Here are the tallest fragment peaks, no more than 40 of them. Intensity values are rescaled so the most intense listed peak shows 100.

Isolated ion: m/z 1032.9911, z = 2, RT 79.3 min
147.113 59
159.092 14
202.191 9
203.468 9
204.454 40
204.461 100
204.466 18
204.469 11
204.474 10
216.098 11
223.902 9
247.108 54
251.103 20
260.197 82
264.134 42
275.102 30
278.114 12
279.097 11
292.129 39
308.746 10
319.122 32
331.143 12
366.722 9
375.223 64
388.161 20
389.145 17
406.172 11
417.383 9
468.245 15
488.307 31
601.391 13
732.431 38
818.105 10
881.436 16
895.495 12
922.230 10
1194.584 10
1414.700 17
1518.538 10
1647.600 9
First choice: QYNSGTYNNQYMLLDLK - 99%
Modified residues: none | Calculated mass: 2063.9622 Da | Precursor error: +2.6 ppm | Intensity explained: 51% | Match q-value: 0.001 | Precursor neutral mass: 2063.968 Da | Stretches of unproven order: Q1-Y2, S4-T6, Y7-Q10
Fragment annotation:
260.197: y2
375.223: y3
147.113: y1
264.134: a2
292.129: b2
732.431: y6
488.307: y4
275.102: b2-NH3
388.161: b3-H2O
389.145: b3-NH3
1414.700: y11
601.391: y5
895.495: y7
278.114: int(YN)
406.172: b3

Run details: Protease for the digest: trypsin. MS/MS acquired on Q Exactive.